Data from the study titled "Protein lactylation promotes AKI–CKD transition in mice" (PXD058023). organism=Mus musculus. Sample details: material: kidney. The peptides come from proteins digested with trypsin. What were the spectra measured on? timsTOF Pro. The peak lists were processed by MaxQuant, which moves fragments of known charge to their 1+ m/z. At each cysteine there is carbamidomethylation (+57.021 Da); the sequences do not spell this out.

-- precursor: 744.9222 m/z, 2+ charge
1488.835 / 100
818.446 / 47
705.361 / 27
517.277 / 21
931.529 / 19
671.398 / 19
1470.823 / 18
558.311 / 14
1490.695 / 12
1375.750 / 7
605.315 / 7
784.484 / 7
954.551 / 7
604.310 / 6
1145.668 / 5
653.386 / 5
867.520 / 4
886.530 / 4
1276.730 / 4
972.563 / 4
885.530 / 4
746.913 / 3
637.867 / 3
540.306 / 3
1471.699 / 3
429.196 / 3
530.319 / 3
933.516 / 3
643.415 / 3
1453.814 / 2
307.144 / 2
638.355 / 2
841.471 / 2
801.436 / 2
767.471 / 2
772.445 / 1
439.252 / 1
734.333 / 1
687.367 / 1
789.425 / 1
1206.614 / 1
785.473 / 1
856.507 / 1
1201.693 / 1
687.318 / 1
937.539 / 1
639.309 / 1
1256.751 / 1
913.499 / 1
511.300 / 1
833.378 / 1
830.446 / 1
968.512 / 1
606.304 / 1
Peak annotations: 307.144 y2; 517.277 y4; 530.319 a4; 540.306 b4-H2O; 558.311 b4; 604.310 y5; 653.386 b5-H2O; 671.398 b5; 705.361 y6; 784.484 b6; 818.446 y7; 867.520 b7-H2O; 885.530 b7; 886.530 b7+i; 931.529 y8; 954.551 b8-H2O; 972.563 b8; 1145.668 y9; 1375.750 y11; 1488.835 p
Best candidate: LTEK[+86.0368]ILTSPLCK (fairly confident, 90%)
Modifications: hydroxyisobutyrylation on K4 | Monoisotopic mass: 1487.8269 Da | Precursor mass error: +2.0 ppm | Cleavages seen: 8 of 11 | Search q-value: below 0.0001 | Order not shown by the fragments: T2-E3, P9-L10, C11-K12